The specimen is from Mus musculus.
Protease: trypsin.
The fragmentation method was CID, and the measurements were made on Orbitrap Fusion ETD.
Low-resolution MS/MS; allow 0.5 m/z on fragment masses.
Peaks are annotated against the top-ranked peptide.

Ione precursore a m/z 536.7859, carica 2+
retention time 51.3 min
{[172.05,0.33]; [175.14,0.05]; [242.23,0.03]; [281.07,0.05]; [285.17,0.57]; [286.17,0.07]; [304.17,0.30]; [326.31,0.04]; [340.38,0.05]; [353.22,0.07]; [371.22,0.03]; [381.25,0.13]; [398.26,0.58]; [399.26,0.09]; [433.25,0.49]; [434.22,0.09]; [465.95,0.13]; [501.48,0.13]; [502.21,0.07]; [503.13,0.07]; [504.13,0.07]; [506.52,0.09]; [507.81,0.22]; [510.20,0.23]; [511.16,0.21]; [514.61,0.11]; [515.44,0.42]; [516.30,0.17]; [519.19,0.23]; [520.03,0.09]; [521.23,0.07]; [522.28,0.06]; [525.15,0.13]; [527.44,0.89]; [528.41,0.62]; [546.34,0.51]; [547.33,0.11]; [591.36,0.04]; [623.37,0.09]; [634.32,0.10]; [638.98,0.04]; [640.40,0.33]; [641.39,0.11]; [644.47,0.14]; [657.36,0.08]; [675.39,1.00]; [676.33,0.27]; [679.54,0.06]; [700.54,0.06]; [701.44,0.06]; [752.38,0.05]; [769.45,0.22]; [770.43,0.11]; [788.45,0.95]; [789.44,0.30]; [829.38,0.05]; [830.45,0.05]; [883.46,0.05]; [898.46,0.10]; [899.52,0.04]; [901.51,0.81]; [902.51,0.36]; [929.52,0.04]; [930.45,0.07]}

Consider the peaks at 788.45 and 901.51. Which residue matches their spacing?
The residue mass of leucine or isoleucine (L/I) is 113.08, which matches the gap of 113.06.

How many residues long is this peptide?
Residue count: 8.

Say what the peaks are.
* 175.14 = y1 +R
* 304.17 = y2 +E
* 433.25 = y3 +E
* 546.34 = y4 +L
* 675.39 = y5 +E
* 788.45 = y6 +L
* 901.51 = y7 +I
* 172.05 = b1 +(carb)-Q
* 285.17 = b2 +I
* 398.26 = b3 +L
* 640.40 = b5 +EL
* 769.45 = b6 +E
* 898.46 = b7 +E
* 657.36 = y5-H2O
* 883.46 = y7-H2O
* 381.25 = b3-NH3
* 510.20 = b4-NH3
* 623.37 = b5-NH3
* 752.38 = b6-NH3
* 399.26 = b3 13C
* 434.22 = y3 13C
* 547.33 = y4 13C
* 641.39 = b5 13C
* 676.33 = y5 13C
* 789.44 = y6 13C
* 899.52 = b7 13C
* 902.51 = y7 13C

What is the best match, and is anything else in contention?
(carb)-QILELEER, 0.90

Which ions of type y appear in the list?
y1, y2, y3, y4, y5, y6 and y7.

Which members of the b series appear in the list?
b1, b2, b3, b5, b6 and b7.

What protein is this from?
Alpha-internexin (Ina, P46660), residues 339 to 346.

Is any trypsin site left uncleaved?
No missed cleavages.